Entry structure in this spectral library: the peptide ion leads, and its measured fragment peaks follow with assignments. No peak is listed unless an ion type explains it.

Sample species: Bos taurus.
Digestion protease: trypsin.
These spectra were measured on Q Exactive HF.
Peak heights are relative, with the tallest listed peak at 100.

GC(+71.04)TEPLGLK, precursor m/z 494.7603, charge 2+
BEGIN PEAKS
70.066 ... 16% <immonium P>
74.061 ... 29% <immonium T>
84.045 ... 21% <immonium E-H2O>
84.081 ... 43% <immonium K-NH3>
86.097 ... 100% <immonium L/I>
129.102 ... 37% <y1-H2O>
147.113 ... 47% <y1>
204.080 ... 94% <a2>
232.075 ... 63% <b2>
317.220 ... 24% <y3>
370.219 ... 43% <y7-H2O^2+>
527.354 ... 95% <y5>
656.404 ... 18% <y6>
757.448 ... 100% <y7>
END PEAKS
Reliability: very high

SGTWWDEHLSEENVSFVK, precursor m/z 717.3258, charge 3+
BEGIN PEAKS
159.091 ... 100% <immonium W>
246.108 ... 17% <b3>
246.181 ... 17% <y2>
414.178 ... 19% <b4-H2O>
480.280 ... 20% <y4>
568.212 ... 12% <int(WDEH)>
644.826 ... 16% <y11^2+>
709.350 ... 11% <y12^2+>
766.866 ... 19% <y13^2+>
822.441 ... 16% <y7>
851.389 ... 18% <y14-NH3^2+>
859.906 ... 82% <y14^2+>
951.468 ... 20% <y8>
952.936 ... 42% <y15^2+>
1038.517 ... 55% <y9>
1151.595 ... 33% <y10>
END PEAKS
Reliability: high

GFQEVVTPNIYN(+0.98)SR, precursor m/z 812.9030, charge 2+
BEGIN PEAKS
120.081 ... 15% <immonium F>
136.074 ... 5% <immonium Y>
175.119 ... 10% <y1>
177.102 ... 16% <a2>
201.123 ... 5% <int(VT)>
205.097 ... 15% <b2>
258.108 ... 23% <int(QE)>
262.151 ... 100% <y2>
325.187 ... 4% <int(PNI)>
333.156 ... 15% <b3>
357.177 ... 9% <int(QEV)>
377.179 ... 8% <y3>
462.198 ... 25% <b4>
533.274 ... 6% <a5>
561.266 ... 14% <b5>
864.416 ... 41% <y7>
965.468 ... 38% <y8>
1064.536 ... 61% <y9>
1163.605 ... 17% <y10>
1292.638 ... 8% <y11>
1293.647 ... 9% <y11 M+1>
END PEAKS
Reliability: very high